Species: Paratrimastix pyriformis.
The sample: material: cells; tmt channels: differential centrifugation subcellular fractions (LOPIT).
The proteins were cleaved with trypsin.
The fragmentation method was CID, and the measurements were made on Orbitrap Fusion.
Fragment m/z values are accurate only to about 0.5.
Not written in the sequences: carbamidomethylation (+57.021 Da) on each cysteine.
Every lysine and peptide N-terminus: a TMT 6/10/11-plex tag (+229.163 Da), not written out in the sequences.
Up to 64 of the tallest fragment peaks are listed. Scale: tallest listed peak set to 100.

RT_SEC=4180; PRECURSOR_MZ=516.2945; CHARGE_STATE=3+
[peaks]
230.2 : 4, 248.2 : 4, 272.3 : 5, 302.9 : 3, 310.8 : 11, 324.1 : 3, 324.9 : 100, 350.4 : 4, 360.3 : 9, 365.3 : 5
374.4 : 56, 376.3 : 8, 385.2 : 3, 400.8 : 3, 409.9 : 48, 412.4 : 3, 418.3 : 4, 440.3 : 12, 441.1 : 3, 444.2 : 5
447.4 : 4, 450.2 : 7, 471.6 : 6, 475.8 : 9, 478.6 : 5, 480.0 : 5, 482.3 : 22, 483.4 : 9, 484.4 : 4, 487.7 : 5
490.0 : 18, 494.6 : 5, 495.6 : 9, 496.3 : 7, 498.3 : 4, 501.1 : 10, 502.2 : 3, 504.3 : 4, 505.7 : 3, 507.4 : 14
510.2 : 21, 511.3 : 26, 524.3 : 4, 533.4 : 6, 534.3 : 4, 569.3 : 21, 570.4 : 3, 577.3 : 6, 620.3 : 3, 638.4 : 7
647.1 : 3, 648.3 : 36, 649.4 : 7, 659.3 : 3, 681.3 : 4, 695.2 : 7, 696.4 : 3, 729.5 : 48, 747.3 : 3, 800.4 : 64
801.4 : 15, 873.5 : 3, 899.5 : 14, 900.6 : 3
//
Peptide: PIAHVACSPLPR, probability 0.99
Modified residues: only the fixed ones
Chemical formula: C66[13C]4H116N19[15N]O17S
Calculated monoisotopic mass: 1545.8653 Da
Explained intensity: 70%
Backbone bonds with an ion: 9 of 11
Species: Paratrimastix pyriformis
Neutral mass: 1545.862 Da
Peak labels:
y2	272.3
y3	385.2
y4	482.3
y5	569.3
y7	800.4
y8	899.5
b2	440.3
b3	511.3
b4	648.3
b4(2+)	324.9
b5(2+)	374.4
b6(2+)	409.9
b7(2+)	490.0
b8(2+)	533.4
b10(2+)	638.4
y6 or b5-H2O	729.5
b2 iso1	441.1
y4 iso1	483.4
y5 iso1	570.4
b4 iso1	649.4
y7 iso1	801.4
y8 iso1	900.6